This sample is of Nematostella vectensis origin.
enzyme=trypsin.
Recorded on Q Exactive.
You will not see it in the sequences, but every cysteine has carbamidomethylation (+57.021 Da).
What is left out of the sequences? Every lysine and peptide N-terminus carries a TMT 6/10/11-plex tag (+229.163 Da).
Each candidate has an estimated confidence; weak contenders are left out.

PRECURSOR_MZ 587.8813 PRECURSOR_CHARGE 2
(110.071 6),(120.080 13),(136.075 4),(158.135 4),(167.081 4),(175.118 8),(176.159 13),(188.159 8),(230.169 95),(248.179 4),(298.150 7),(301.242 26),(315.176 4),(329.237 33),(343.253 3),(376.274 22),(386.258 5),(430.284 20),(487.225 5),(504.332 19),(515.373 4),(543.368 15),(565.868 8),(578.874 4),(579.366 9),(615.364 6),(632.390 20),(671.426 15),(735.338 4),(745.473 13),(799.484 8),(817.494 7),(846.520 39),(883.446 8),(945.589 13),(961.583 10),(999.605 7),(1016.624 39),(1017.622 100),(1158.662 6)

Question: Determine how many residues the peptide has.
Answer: 7 amino acid residues.

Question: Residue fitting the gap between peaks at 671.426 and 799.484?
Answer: Peak-to-peak difference 128.058; matches glutamine (Q), residue mass 128.059.

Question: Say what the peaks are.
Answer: 376.274: y1 +K | 504.332: y2 +Q | 745.473: y5 +GAL | 343.253: b1 +I | 430.284: b2 +S | 671.426: b5 +GAL | 799.484: b6 +Q | 578.874: prec-H2O++ | 579.366: prec-NH3++ | 230.169: intact tag

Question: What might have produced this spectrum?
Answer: ISGALQK, fairly high

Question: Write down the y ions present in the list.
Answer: y1, y2 and y5.

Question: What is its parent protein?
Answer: RUN and TBC1 domain-containing protein 3 (NEMVEDRAFT_v1g191391, A7SMP1), residues 110 to 116.